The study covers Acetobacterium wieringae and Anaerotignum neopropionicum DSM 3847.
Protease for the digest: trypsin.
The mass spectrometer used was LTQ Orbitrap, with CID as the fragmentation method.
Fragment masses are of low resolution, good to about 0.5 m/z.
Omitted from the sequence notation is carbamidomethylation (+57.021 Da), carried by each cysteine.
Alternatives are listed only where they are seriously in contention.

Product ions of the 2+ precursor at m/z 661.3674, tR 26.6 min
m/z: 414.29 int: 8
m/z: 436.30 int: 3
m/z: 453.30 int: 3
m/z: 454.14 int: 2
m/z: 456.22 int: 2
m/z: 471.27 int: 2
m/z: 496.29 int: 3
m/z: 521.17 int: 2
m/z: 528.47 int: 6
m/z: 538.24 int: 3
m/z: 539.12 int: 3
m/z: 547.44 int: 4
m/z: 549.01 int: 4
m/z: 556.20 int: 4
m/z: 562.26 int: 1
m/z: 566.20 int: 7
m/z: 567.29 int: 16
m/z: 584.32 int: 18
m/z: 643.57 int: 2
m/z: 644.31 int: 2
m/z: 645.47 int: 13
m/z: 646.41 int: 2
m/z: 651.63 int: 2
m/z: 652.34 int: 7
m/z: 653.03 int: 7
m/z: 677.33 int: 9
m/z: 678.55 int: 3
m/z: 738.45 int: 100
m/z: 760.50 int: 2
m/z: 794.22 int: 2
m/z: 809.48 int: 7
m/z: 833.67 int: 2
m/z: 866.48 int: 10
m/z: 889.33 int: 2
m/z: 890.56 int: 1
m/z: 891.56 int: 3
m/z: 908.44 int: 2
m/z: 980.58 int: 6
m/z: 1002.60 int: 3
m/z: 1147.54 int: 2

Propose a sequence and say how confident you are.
{"LDINGAPINPAAR": "99%"}

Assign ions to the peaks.
y7+ (738.45); b6+ (584.32); b6-NH3+ (567.29); y9+ (866.48); y4+ (414.29); precursor-H2O++ (652.34); y8+ (809.48); y5+ (528.47); y10+ (980.58); y11++ (547.44); b5-NH3+ (496.29); b9-NH3+ (891.56); b9+ (908.44); b4+ (456.22)

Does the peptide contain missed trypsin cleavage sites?
The peptide contains none.

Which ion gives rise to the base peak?
At m/z 738.45 the ion is y7+, which denotes the last 7 residues (PINPAAR), charge 1+.

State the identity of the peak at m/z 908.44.
The identity of the m/z 908.44 peak is b9+: the first 9 residues (LDINGAPIN), charge 1+.